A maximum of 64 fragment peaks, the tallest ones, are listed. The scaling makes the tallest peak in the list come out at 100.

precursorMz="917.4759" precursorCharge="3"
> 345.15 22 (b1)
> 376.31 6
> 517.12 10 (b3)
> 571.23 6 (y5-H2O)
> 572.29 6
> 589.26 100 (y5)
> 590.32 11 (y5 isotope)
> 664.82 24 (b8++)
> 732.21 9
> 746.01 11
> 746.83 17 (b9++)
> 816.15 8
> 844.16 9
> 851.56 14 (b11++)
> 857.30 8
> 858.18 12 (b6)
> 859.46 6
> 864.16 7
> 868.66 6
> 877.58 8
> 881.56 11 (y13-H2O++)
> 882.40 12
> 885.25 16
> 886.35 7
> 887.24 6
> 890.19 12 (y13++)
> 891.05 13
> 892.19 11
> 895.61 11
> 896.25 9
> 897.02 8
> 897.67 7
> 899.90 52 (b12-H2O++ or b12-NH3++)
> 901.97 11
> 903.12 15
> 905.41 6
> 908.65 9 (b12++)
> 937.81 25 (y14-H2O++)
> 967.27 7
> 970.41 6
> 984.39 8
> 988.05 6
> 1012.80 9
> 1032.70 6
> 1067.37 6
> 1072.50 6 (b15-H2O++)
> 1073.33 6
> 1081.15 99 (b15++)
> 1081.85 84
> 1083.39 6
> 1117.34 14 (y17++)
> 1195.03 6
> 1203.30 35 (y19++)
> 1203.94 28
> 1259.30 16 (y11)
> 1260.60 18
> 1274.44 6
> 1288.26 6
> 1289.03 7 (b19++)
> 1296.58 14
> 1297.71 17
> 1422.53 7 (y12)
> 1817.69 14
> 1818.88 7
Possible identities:
1) (+229.16)-N(+0.98)GDVIELK(+229.16)YPLNC(+57.02)ADPTSER - probable, 95%
PTMs: a TMT 6/10/11-plex tag on the N-terminus, deamidation on N1, a TMT 6/10/11-plex tag on K8 and carbamidomethylation on C13; Matched intensity: 52%; Bond coverage: 10 of 19; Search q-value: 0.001; Protein match: Tyrosine-protein phosphatase non-receptor type 11 (PTPN11, Q06124); Location: 92-111; Organism: Homo sapiens

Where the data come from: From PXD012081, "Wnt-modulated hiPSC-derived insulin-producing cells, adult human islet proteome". Biological source: Homo sapiens. The study tests whether modulating Wnt signalling (WNT3A, WNT4, WNT5A, WNT5B, WNT5A plus WNT5B, or the tankyrase inhibitor G007-LK) helps hiPSC-derived stage 7 insulin-producing cells mature toward adult human islets. Cells from three hiPSC lines at stages S6, S7 day 7, S7 day 14 and Wnt-modulated S7 cells, together with pooled adult human islets, were compared by TMT 11-plex global proteomics. Each LC-MS run is one basic-pH fraction of a multiplexed pool, so each run holds all conditions. The sample: run type: fraction series; material: hiPSC-derived pancreatic endocrine cells and adult pancreatic islets (mixed in TMT pool); extract: basic pH reversed-phase peptide fraction. Proteins were digested with trypsin. Acquired on Orbitrap Fusion with CID. Fragments were measured at unit resolution, so match them within 0.5 m/z.